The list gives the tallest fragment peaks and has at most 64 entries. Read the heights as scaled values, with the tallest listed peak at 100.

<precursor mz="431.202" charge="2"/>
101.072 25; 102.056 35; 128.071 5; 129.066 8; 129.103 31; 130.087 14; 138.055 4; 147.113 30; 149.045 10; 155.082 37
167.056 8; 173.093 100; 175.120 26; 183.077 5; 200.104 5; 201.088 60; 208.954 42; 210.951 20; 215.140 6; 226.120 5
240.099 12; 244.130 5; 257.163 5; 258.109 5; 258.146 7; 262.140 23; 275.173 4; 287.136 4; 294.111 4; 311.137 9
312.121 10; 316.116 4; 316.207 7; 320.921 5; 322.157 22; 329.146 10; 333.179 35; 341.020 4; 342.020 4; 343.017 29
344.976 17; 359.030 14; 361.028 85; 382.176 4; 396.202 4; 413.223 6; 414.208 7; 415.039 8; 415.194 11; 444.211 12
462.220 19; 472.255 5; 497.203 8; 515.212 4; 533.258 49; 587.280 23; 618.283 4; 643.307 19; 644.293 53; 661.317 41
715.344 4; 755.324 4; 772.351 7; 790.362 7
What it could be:
#1 AEQAEADK [99%]
Theoretical neutral mass: 860.3876 Da
Residues whose order the peaks leave open: none
Peaks accounted for: 101.072 -> imm Q, 102.056 -> imm E, 129.103 -> y1-H2O, 130.087 -> y1-NH3, 147.113 -> y1, 173.093 -> a2, 183.077 -> b2-H2O, 200.104 -> int QA, 201.088 -> b2, 240.099 -> int EQ-H2O, 244.130 -> y2-H2O, 258.109 -> int EQ, 262.140 -> y2, 311.137 -> b3-H2O, 312.121 -> b3-NH3, 316.116 -> int EAD, 322.157 -> y6-H2O^2, 329.146 -> b3, 333.179 -> y3, 382.176 -> b4-H2O, 444.211 -> y4-H2O, 462.220 -> y4, 533.258 -> y5, 643.307 -> y6-H2O, 644.293 -> y6-NH3, 661.317 -> y6, 772.351 -> y7-H2O, 790.362 -> y7

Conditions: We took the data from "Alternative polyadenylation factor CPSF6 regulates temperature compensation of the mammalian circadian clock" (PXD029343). Origin (species): Homo sapiens. Sample details: strain: U-2 OS; material: cells. enzyme=trypsin. Fragmentation was carried out by HCD, with Q Exactive HF as the instrument.